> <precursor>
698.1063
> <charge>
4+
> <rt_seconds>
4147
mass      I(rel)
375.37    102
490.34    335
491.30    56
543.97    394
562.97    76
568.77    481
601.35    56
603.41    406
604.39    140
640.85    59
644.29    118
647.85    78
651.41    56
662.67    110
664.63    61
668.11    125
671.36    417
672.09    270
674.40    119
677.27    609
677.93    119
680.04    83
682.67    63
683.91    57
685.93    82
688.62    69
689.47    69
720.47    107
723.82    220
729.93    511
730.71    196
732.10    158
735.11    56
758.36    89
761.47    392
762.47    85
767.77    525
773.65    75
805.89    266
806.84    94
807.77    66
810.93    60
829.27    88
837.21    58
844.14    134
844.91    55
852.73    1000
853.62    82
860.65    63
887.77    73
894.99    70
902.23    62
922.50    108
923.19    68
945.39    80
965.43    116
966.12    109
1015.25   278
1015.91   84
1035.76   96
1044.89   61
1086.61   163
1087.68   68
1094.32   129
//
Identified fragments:
y3	375.37
y4	490.34
y4 M+1	491.30
y10++	543.97
b13+++	568.77
y5	603.41
y5 M+1	604.39
b15+++	644.29
y6	674.40
b16+++	677.27
b18+++ or y13-H2O++	729.93
y7	761.47
y7 M+1	762.47
b19+++	767.77
b13++	852.73
b15++	965.43
b16++	1015.25
y10	1086.61
y10 M+1	1087.68
b18++	1094.32
Peptide matches:
#1 LQEEERERKDQYVPEVSALDLSR [probable]
Formula: C118H193N35O43; Theoretical neutral mass: 2788.3992 Da; Precursor mass error: -1.1 ppm; Explained intensity: 57%; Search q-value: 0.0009; Neutral mass: 2788.396 Da; Stretches of unproven order: L1-V13, P14-E15, L21-R23

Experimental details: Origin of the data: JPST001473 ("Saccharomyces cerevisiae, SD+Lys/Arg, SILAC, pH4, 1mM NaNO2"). The biological material was derived from Saccharomyces cerevisiae. Sample conditions: material: whole cells; medium: SD medium pH 4.0 with arginine and lysine; time: 1 h; extract: SDS-PAGE gel slice, trypsin digest; silac mix: light untreated control and heavy 1 mM NaNO2. Proteolytic enzyme: trypsin. Fragmentation by CID; spectra measured on LTQ Orbitrap. Expect fragment mass errors of up to 0.5 m/z.